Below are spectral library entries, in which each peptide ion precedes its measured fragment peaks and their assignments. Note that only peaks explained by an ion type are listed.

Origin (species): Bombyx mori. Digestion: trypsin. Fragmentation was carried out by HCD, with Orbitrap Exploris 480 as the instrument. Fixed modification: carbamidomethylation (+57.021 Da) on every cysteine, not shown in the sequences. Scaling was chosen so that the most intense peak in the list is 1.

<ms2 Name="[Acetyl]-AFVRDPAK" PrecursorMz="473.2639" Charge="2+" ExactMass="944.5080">
<data>
<peak mz="120.081" intensity="0.722" annotation="imm(F)"/>
<peak mz="129.103" intensity="1.000" annotation="y1-H2O"/>
<peak mz="130.087" intensity="0.477" annotation="y1-NH3"/>
<peak mz="147.113" intensity="0.702" annotation="y1"/>
<peak mz="200.140" intensity="0.064" annotation="y2-H2O"/>
<peak mz="201.123" intensity="0.062" annotation="y2-NH3"/>
<peak mz="218.150" intensity="0.076" annotation="y2"/>
<peak mz="233.129" intensity="0.079" annotation="a2"/>
<peak mz="315.204" intensity="0.209" annotation="y3"/>
<peak mz="391.199" intensity="0.101" annotation="b7-H2O²⁺"/>
<peak mz="464.263" intensity="0.112" annotation="precursor-H2O²⁺"/>
<peak mz="631.322" intensity="0.347" annotation="b5"/>
<peak mz="685.404" intensity="0.090" annotation="y6"/>
<peak mz="771.416" intensity="0.097" annotation="a7"/>
<peak mz="799.414" intensity="0.114" annotation="b7"/>
<peak mz="832.464" intensity="0.096" annotation="y7"/>
</data>
</ms2>
Posterior probability: 90%

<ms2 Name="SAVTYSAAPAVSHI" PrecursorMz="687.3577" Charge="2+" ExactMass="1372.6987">
<data>
<peak mz="143.119" intensity="0.056" annotation="AV-CO internal"/>
<peak mz="159.077" intensity="0.536" annotation="b2"/>
<peak mz="169.098" intensity="0.104" annotation="AP internal"/>
<peak mz="171.113" intensity="0.063" annotation="AV internal"/>
<peak mz="173.129" intensity="0.107" annotation="VT-CO internal"/>
<peak mz="183.114" intensity="0.132" annotation="VT-H2O internal"/>
<peak mz="201.124" intensity="0.283" annotation="VT internal"/>
<peak mz="225.099" intensity="0.216" annotation="SH internal"/>
<peak mz="237.124" intensity="0.282" annotation="TY-CO internal"/>
<peak mz="240.136" intensity="0.098" annotation="b3-H2O"/>
<peak mz="247.110" intensity="0.060" annotation="TY-H2O internal"/>
<peak mz="258.145" intensity="0.401" annotation="b3"/>
<peak mz="265.120" intensity="0.129" annotation="TY internal"/>
<peak mz="268.165" intensity="0.093" annotation="PAV internal"/>
<peak mz="269.161" intensity="0.438" annotation="y2"/>
<peak mz="272.161" intensity="0.060" annotation="AVT internal"/>
<peak mz="334.142" intensity="0.092" annotation="TYS-H2O internal"/>
<peak mz="338.183" intensity="0.061" annotation="y3-H2O"/>
<peak mz="341.183" intensity="0.378" annotation="b4-H2O"/>
<peak mz="352.150" intensity="0.070" annotation="TYS internal"/>
<peak mz="355.202" intensity="0.067" annotation="PAVS internal"/>
<peak mz="356.194" intensity="0.480" annotation="y3"/>
<peak mz="359.193" intensity="0.235" annotation="b4"/>
<peak mz="455.263" intensity="0.170" annotation="y4"/>
<peak mz="504.247" intensity="0.063" annotation="b5-H2O"/>
<peak mz="605.349" intensity="0.070" annotation="y6-H2O"/>
<peak mz="623.354" intensity="1.000" annotation="y6"/>
<peak mz="694.389" intensity="0.341" annotation="y7"/>
<peak mz="765.428" intensity="0.233" annotation="y8"/>
<peak mz="834.449" intensity="0.062" annotation="y9-H2O"/>
<peak mz="852.461" intensity="0.613" annotation="y9"/>
<peak mz="997.508" intensity="0.067" annotation="y10-H2O"/>
<peak mz="1015.521" intensity="0.328" annotation="y10"/>
<peak mz="1116.572" intensity="0.304" annotation="y11"/>
</data>
</ms2>
Posterior probability: 99%

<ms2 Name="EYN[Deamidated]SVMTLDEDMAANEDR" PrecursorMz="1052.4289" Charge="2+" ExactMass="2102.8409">
<data>
<peak mz="175.072" intensity="0.189" annotation="N[Deamidated]S-CO internal"/>
<peak mz="175.119" intensity="0.380" annotation="y1"/>
<peak mz="203.067" intensity="0.103" annotation="N[Deamidated]S internal"/>
<peak mz="229.118" intensity="0.048" annotation="LD internal"/>
<peak mz="231.117" intensity="0.043" annotation="VM internal"/>
<peak mz="233.096" intensity="0.072" annotation="MT internal"/>
<peak mz="265.119" intensity="0.415" annotation="a2"/>
<peak mz="275.103" intensity="0.298" annotation="b2-H2O"/>
<peak mz="284.125" intensity="0.205" annotation="N[Deamidated]SV-H2O internal"/>
<peak mz="290.146" intensity="0.173" annotation="y2"/>
<peak mz="293.113" intensity="0.102" annotation="b2"/>
<peak mz="302.135" intensity="0.138" annotation="N[Deamidated]SV internal"/>
<peak mz="314.154" intensity="0.046" annotation="VMT-H2O internal"/>
<peak mz="332.165" intensity="0.042" annotation="VMT internal"/>
<peak mz="348.119" intensity="0.052" annotation="YN[Deamidated]S-H2O internal"/>
<peak mz="366.131" intensity="0.052" annotation="YN[Deamidated]S internal"/>
<peak mz="390.131" intensity="0.084" annotation="b3-H2O"/>
<peak mz="419.191" intensity="0.138" annotation="y3"/>
<peak mz="461.210" intensity="0.045" annotation="MTLD internal"/>
<peak mz="477.163" intensity="0.305" annotation="b4-H2O"/>
<peak mz="495.175" intensity="0.062" annotation="b4"/>
<peak mz="516.211" intensity="0.095" annotation="y4-NH3"/>
<peak mz="533.234" intensity="0.188" annotation="y4"/>
<peak mz="566.247" intensity="0.055" annotation="a5"/>
<peak mz="576.232" intensity="0.197" annotation="b5-H2O"/>
<peak mz="594.244" intensity="0.040" annotation="b5"/>
<peak mz="604.270" intensity="0.288" annotation="y5"/>
<peak mz="675.307" intensity="0.253" annotation="y6"/>
<peak mz="707.276" intensity="0.044" annotation="b6-H2O"/>
<peak mz="806.348" intensity="0.458" annotation="y7"/>
<peak mz="808.327" intensity="0.078" annotation="b7-H2O"/>
<peak mz="921.376" intensity="0.316" annotation="y8"/>
<peak mz="1032.410" intensity="0.059" annotation="y9-H2O"/>
<peak mz="1050.418" intensity="0.425" annotation="y9"/>
<peak mz="1147.443" intensity="0.044" annotation="y10-H2O"/>
<peak mz="1148.420" intensity="0.053" annotation="y10-NH3"/>
<peak mz="1165.446" intensity="0.907" annotation="y10"/>
<peak mz="1278.530" intensity="0.666" annotation="y11"/>
<peak mz="1361.561" intensity="0.066" annotation="y12-H2O"/>
<peak mz="1379.580" intensity="1.000" annotation="y12"/>
<peak mz="1492.610" intensity="0.073" annotation="y13-H2O"/>
<peak mz="1493.608" intensity="0.074" annotation="y13-H2O isotope"/>
<peak mz="1510.618" intensity="0.907" annotation="y13"/>
<peak mz="1609.691" intensity="0.298" annotation="y14"/>
<peak mz="1696.728" intensity="0.064" annotation="y15"/>
<peak mz="1811.755" intensity="0.138" annotation="y16"/>
</data>
</ms2>
Posterior probability: 98%